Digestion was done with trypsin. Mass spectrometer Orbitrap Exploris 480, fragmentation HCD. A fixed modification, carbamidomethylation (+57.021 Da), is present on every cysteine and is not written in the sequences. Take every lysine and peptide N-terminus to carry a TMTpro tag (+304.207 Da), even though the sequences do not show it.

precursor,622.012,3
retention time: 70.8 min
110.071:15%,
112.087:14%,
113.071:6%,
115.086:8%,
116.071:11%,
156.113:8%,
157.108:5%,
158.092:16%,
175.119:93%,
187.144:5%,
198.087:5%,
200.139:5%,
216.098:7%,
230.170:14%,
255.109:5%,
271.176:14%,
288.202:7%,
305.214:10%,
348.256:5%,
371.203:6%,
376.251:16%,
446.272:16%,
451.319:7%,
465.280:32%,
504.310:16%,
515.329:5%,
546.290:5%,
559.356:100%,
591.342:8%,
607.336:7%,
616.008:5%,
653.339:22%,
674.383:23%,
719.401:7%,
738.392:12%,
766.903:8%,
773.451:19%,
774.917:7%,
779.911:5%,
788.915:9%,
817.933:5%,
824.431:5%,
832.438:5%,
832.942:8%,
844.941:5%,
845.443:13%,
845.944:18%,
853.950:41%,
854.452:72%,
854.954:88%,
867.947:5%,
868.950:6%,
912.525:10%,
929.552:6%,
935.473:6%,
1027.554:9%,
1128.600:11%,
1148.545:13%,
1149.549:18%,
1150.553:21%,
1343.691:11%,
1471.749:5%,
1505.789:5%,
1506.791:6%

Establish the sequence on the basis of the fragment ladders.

The 3+ precursor ion, m/z 622.012, has neutral mass 1863.014 Da.

The y-ion series, read from the C-terminus, with a start of 19.018 (water plus a proton):
y1 175.119: +156.101 = R
y2 288.202: +113.083 = L/I
y4 446.272: +158.070 = maybe A + S, or G + T; order not shown
y5 559.356: +113.084 = L/I
y6 674.383: +115.027 = D
y7 773.451: +99.068 = V
y8 929.552: +156.101 = R
Mass difference, last y ion to MH+: 934.47 = residues left unassigned

b ladder, read from the N-terminal end, beginning with a proton (1.007):
b1 376.251: +375.244 = A with the terminal +304.21
b2 504.310: +128.059 = Q
b3 591.342: +87.032 = S
b4 719.401: +128.059 = Q
b6 935.473: +216.072 = maybe D + T, or E + S; order not shown

These singly charged ions give only part of the sequence: AQSQ[216.072]RVDL[158.070]LR. I and L are not distinguished.

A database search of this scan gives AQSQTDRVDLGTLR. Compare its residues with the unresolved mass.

- TD: calculated 216.075, observed 216.072
- GT: calculated 158.069, observed 158.070
Total: 1863.013 Da calculated, 1863.014 Da from the precursor.

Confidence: 0.99
Peaks accounted for: 112.087: imm(R-NH3), 157.108: y1-H2O+, 158.092: y1-NH3+, 175.119: y1+, 198.087: internal QS-H2O, 216.098: internal QS, 271.176: y2-NH3+, 288.202: y2+, 305.214: intact tag, 348.256: a1+, 371.203: internal DRV, 376.251: b1+, 446.272: y4+, 465.280: y8++, 504.310: b2+, 546.290: b7++, 559.356: y5+, 591.342: b3+, 616.008: precursor-H2O+++, 653.339: b9++, 674.383: y6+, 719.401: b4+, 738.392: b11++, 773.451: y7+, 779.911: b12-H2O++, 788.915: b12++, 912.525: y8-NH3+, 929.552: y8+, 935.473: b6+, 1027.554: y9-NH3+, 1128.600: y10-NH3+, 1343.691: y12-NH3+, 1471.749: y13-NH3+